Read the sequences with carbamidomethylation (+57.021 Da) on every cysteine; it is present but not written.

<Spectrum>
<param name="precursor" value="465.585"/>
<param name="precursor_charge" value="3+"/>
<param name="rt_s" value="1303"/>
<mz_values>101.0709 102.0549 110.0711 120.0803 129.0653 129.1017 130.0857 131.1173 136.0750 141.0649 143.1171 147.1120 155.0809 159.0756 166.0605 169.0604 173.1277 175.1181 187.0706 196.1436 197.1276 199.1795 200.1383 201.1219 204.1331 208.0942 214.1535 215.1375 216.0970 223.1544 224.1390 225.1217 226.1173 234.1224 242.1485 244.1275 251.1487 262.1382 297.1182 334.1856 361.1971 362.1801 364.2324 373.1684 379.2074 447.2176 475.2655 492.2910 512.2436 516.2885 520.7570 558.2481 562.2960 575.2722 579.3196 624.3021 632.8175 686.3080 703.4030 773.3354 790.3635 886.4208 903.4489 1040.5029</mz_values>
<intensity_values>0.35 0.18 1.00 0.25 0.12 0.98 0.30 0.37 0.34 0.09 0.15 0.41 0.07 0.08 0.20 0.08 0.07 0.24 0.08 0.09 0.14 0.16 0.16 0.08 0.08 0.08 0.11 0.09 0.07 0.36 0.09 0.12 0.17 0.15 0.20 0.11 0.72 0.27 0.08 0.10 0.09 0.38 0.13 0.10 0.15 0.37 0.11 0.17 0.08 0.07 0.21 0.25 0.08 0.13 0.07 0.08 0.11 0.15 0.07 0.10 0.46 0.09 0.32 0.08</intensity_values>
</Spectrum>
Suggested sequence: LQLHISQQGQDK (99%)
Formula: C59H99N19O20 | Theoretical neutral mass: 1393.7314 Da | Taxon: Phaeodactylum tricornutum | Residues whose order the peaks leave open: L1-Q2, S6-Q7, G9-Q10
Fragment annotation:
mz,ion
110.0711,Imm-H
129.1017,y1-18
251.1487,internal-LH
790.3635,y7
147.1120,y1
447.2176,y4
223.1544,internal-LH-28
101.0709,Imm-Q
903.4489,y8
130.0857,y1-17
262.1382,y2
558.2481,y5-17
520.7570,y9^2
242.1485,b2
492.2910,b4
379.2074,internal-QLH
686.3080,y6-17
364.2324,internal-LHI
575.2722,y5
225.1217,b2-17
632.8175,y11-17^2
214.1535,a2
475.2655,b4-17
244.1275,y2-18
373.1684,y3-17
773.3354,y7-17
224.1390,b2-18
886.4208,y8-17
512.2436,y9-17^2
201.1219,internal-IS
1040.5029,y9
173.1277,internal-IS-28
216.0970,internal-SQ

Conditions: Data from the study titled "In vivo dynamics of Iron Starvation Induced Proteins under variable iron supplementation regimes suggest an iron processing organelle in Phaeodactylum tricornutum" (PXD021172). Organism of origin: Phaeodactylum tricornutum. Sample conditions: material: cells. The protein sample was treated with trypsin for digestion. Analysis was carried out on Q Exactive Plus.